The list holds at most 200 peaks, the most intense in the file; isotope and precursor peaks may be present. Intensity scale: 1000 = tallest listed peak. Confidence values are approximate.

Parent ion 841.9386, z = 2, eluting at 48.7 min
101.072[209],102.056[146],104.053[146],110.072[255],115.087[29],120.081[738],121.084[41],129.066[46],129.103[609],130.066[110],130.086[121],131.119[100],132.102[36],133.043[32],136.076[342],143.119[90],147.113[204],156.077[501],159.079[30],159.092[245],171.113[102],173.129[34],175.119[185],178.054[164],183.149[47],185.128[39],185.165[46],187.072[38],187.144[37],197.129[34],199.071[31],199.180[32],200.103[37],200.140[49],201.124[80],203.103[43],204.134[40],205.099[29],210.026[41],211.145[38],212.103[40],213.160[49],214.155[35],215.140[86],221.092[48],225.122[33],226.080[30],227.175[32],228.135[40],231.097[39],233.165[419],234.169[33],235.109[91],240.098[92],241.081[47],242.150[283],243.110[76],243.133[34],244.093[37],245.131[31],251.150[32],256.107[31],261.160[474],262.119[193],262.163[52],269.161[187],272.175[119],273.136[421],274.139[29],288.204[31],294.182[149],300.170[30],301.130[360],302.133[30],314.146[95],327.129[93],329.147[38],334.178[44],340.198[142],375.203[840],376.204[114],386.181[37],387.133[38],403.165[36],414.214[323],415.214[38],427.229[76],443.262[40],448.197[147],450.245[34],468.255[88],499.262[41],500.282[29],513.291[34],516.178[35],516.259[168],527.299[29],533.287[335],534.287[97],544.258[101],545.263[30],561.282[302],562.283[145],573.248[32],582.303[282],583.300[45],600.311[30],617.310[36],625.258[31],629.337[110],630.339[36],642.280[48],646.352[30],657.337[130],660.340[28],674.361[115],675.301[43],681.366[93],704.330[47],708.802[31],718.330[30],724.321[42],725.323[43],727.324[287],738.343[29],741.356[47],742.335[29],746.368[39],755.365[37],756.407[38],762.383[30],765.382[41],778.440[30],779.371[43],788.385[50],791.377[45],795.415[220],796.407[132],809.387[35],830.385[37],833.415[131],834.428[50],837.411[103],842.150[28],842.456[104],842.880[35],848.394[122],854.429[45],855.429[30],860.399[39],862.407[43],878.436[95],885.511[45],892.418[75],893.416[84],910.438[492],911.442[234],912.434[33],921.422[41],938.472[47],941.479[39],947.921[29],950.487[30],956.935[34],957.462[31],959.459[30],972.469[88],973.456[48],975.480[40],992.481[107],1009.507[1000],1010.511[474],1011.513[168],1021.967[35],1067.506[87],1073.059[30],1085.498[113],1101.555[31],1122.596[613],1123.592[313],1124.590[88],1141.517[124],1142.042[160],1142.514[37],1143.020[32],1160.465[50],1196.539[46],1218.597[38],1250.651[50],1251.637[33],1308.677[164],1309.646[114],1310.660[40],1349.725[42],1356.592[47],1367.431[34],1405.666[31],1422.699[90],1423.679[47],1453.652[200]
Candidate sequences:
- LFNWIVDNVNQALH | 0.99
Molecular formula: C78H115N21O21
Theoretical neutral mass: 1681.8576 Da
Cleavages seen: 12 of 13
From protein: Unconventional myosin-Va (MYO5A, Q9Y4I1)
Location: 411-424
Fragment annotation: 101.07 = imm Q, 110.07 = imm H, 120.08 = imm F, 121.08 = imm F isotope, 156.08 = y1, 159.09 = imm W, 185.13 = internal-AL, 185.17 = internal-IV-CO, 200.10 = internal-QA, 213.16 = internal-IV, 233.17 = a2, 234.17 = a2 isotope, 243.11 = internal-NQ, 251.15 = y2-H2O, 261.16 = b2, 262.12 = internal-FN, 262.16 = b2 isotope, 269.16 = y2, 272.18 = internal-WI-CO, 273.14 = internal-NW-CO, 274.14 = internal-NW-CO isotope, 300.17 = internal-WI, 301.13 = internal-NW, 302.13 = internal-NW isotope, 314.15 = internal-NQA, 329.15 = internal-VDN, 340.20 = y3, 375.20 = b3, 376.20 = b3 isotope, 414.21 = internal-NWI, 415.21 = internal-NWI isotope, 427.23 = internal-NQAL, 448.20 = internal-FNW, 450.25 = y4-H2O, 468.26 = y4, 533.29 = a4, 534.29 = a4 isotope, 544.26 = b4-NH3, 545.26 = b4-NH3 isotope, 561.28 = b4, 562.28 = b4 isotope, 582.30 = y5, 657.34 = b5-NH3, 674.36 = b5, 681.37 = y6, 756.41 = b6-NH3, 795.42 = y7, 833.42 = parent-NH3²⁺, 892.42 = y8-H2O, 893.42 = y8-NH3, 910.44 = y8, 911.44 = y8 isotope, 992.48 = y9-NH3, 1009.51 = y9, 1010.51 = y9 isotope, 1011.51 = y9 2nd isotope, 1101.56 = b9, 1122.60 = y10, 1123.59 = y10 isotope, 1124.59 = y10 2nd isotope, 1308.68 = y11, 1405.67 = y12-NH3, 1422.70 = y12

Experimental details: Sample source (organism): Homo sapiens. The sample: strain: HUVEC; material: endothelial cell lysate immunoprecipitate; treatment: VEGF; time: 60 min; method: nanoLC-MS/MS Q Exactive, label-free DDA. The experiment used HCD for fragmentation.